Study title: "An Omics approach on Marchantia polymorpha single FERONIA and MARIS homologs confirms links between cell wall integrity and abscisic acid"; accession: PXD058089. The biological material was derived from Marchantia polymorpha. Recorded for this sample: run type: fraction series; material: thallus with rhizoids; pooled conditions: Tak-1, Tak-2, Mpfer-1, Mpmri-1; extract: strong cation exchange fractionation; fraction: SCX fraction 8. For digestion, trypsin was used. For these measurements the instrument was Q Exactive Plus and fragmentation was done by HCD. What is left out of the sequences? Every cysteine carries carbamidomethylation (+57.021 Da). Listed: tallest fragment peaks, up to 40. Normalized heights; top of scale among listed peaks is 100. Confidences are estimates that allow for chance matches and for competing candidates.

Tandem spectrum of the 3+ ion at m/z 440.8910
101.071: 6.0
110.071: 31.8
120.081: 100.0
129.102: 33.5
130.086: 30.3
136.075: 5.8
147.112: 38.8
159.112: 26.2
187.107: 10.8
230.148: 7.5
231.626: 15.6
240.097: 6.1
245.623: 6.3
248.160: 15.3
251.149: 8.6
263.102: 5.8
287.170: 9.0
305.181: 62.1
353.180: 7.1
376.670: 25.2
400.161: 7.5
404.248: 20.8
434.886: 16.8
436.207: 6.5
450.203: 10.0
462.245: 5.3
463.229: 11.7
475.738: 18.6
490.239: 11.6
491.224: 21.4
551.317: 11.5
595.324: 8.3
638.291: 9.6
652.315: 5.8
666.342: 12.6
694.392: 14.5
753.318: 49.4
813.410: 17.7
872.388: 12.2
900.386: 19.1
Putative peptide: QELHFDFVGTK
Estimated probability: 99%
Formula: C61H89N15O18 | Monoisotopic mass: 1319.6510 Da | Precursor mass error: +0.1 ppm | Intensity explained: 83% | Bonds covered: 8 of 10 | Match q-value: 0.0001 | Protein's organism: Marchantia polymorpha | Precursor neutral mass: 1319.651 Da | Residues whose order the peaks leave open: Q1-L3
Peak annotations: a1+ 101.071, imm(H) 110.071, imm(F) 120.081, y1-H2O+ 129.102, y1-NH3+ 130.086, y1+ 147.112, y2-H2O+ 230.148, b2-H2O+ 240.097, b4-H2O++ 245.623, y2+ 248.160, internal LH 251.149, internal FD 263.102, y3-H2O+ 287.170, y3+ 305.181, b3-H2O+ 353.180, b6-H2O++ 376.670, internal HFD 400.161, y4+ 404.248, p-H2O+++ 434.886, b7-H2O++ 450.203, y8++ 475.738, b4-H2O+ 490.239, b4-NH3+ 491.224, y5+ 551.317, b5-NH3+ 638.291, y6+ 666.342, b6-NH3+ 753.318, y7+ 813.410, b7-NH3+ 900.386